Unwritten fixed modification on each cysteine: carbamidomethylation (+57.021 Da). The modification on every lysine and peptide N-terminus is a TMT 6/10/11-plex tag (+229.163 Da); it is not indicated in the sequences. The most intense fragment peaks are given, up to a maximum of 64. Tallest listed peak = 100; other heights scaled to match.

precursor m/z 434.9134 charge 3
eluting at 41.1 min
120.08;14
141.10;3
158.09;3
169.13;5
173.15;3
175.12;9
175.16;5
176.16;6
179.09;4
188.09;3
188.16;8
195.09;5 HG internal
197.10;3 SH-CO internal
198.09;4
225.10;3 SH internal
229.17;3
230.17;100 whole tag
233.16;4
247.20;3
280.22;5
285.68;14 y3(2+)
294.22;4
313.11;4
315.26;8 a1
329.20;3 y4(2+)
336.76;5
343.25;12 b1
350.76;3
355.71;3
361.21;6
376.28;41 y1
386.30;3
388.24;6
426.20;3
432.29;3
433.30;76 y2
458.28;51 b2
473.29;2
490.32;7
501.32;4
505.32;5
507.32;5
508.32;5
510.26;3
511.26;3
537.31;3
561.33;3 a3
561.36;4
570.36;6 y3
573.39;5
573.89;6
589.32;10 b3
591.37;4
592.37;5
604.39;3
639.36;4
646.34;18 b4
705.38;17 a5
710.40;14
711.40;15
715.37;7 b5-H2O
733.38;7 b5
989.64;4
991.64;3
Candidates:
1. IDMGSHGK	99%
Modifications: only the fixed ones | Calculated mass: 1301.7168 Da | Cleavages seen: 7 of 7 | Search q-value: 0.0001 | Taxon: Mus musculus | Neutral mass: 1301.718 Da | Order not shown by the fragments: none

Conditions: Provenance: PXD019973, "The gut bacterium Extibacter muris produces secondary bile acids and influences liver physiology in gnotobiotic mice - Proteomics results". The specimen is from Mus musculus. The sample: material: liver. The protease used was trypsin. The instrument used was Q Exactive HF.